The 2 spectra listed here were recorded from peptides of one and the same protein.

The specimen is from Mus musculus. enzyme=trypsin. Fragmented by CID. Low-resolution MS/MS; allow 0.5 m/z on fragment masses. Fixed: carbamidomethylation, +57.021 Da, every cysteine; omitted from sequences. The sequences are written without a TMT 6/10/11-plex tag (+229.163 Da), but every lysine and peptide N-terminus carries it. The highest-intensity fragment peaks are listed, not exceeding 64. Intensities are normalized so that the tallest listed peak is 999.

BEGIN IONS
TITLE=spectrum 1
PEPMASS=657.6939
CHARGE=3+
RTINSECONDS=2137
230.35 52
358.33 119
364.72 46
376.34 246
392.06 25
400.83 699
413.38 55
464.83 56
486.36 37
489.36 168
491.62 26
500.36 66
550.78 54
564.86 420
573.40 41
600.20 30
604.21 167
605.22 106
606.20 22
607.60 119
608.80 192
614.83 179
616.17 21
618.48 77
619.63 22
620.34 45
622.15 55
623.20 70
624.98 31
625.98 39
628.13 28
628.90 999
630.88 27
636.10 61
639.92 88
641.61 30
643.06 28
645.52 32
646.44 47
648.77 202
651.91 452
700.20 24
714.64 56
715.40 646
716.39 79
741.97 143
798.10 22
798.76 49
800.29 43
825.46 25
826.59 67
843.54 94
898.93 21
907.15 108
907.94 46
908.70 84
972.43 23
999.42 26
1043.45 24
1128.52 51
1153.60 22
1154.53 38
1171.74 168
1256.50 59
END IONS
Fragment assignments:
358.33  a1 or y1-H2O
376.34  y1
400.83  b5++
464.83  b6++
486.36  a2
489.36  y2
500.36  b7++
564.86  b8++
618.48  y3
619.63  y3 13C
628.90  b9++
651.91  parent-H2O+++
715.40  y4
716.39  y4 13C
741.97  b11++
825.46  y5-H2O
826.59  y5-NH3
843.54  y5
1128.52  b8
1171.74  y8
Candidates, best first:
  RQNGDQAEQPELK [firm, 99%]

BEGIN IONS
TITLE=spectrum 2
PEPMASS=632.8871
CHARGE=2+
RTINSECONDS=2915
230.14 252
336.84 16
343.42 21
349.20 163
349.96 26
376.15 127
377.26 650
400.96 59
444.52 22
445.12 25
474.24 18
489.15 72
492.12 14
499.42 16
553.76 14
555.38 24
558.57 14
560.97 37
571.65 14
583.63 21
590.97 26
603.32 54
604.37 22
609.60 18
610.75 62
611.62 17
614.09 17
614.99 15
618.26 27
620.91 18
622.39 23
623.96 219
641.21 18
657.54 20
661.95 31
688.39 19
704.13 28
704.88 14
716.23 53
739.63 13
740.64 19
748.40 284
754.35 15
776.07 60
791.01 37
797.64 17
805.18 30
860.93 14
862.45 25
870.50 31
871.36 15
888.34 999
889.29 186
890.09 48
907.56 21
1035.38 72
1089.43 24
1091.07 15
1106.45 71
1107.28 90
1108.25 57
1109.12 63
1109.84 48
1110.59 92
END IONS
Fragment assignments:
349.20  a1
376.15  y1
377.26  b1
489.15  y2
560.97  b3
603.32  y3
604.37  y3 13C
623.96  parent-H2O++
704.13  y4
776.07  b5
888.34  y6
Candidates, best first:
  FPSTNIK [firm, 99%]

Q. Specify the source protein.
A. Forkhead box protein K2 (Foxk2, Q3UCQ1).

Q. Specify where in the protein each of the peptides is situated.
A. FPSTNIK (136-142), RQNGDQAEQPELK (609-621).

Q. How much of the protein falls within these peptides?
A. They cover 3% of the protein, 20 of its 651 residues.